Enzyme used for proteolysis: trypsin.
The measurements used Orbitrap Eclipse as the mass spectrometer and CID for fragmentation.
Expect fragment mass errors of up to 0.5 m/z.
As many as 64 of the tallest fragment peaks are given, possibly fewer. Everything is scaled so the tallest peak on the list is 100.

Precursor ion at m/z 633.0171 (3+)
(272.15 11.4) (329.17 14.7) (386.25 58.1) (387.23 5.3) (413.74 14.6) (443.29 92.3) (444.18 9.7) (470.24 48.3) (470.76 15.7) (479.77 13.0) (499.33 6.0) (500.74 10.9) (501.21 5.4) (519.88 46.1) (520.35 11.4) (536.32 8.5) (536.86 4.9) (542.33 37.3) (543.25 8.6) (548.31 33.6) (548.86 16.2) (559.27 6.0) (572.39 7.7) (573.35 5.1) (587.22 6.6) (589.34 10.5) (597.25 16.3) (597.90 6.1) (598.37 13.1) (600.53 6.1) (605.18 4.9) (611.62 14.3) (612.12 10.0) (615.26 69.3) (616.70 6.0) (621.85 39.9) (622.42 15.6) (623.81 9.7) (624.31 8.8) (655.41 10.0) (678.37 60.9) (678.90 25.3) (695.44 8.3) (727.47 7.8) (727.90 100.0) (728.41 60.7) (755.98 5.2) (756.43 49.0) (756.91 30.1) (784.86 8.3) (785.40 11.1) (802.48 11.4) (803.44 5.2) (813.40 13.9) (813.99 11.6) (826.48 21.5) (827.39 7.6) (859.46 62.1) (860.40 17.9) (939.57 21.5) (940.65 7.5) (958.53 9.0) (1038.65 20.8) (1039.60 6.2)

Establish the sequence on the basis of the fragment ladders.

The 3+ precursor ion, m/z 633.0171, has neutral mass 1896.029 Da.

Reading from the C-terminal end, the y series starts at water plus a proton (19.018):
y2 272.15: +253.13 = a gap, perhaps P + R
y3 329.17: +57.02 = G
y4 386.25: +57.08 = G
y5 443.29: +57.04 = G
y6 542.33: +99.04 = V
y7 655.41: +113.08 = L/I
y8 802.48: +147.07 = tentatively F, or M(+15.99)
y9 859.46: +56.98 = G
y10 958.53: +99.07 = V
Taking the last y ion from MH+ leaves 938.51 = residues left unassigned

Starting from a proton (1.007), the b series reads from the N-terminus:
b(n) 624.31: +623.30 = a gap, perhaps R + Y, after taking off the terminal +304.21
b(n) 695.44: +71.13 = A
b(n) 826.48: +131.04 = M
b(n) 939.57: +113.09 = L/I
b(n) 1038.65: +99.08 = V

Result: <623.30>AMLVG<147.07>LVGGG<253.13>, incomplete where a mass is shown. Mass does not tell L from I, so L stands for either.

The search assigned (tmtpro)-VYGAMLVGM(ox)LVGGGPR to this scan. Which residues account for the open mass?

623.30 Da is (tmtpro)-VYG, whose residues add up to 623.360.
147.07 Da is M(ox), whose residues add up to 147.035.
253.13 Da is PR, whose residues add up to 253.154.
The whole peptide comes to 1896.029 Da, against 1896.029 measured.

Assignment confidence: very high, 99%
What each peak is:
272.15: y2
329.17: y3
386.25: y4
387.23: y4 M+1
443.29: y5
444.18: y5 M+1
479.77: y10²⁺
536.32: y11²⁺
542.33: y6
543.25: y6 M+1
548.31: b8²⁺
621.85: b9²⁺
624.31: b3
655.41: y7
678.37: b10²⁺
695.44: b4
727.90: b11²⁺
756.43: b12²⁺
784.86: b13²⁺
802.48: y8
803.44: y8 M+1
813.40: b14²⁺
826.48: b5
827.39: b5 M+1
859.46: y9
860.40: y9 M+1
939.57: b6
940.65: b6 M+1
958.53: y10
1038.65: b7
1039.60: b7 M+1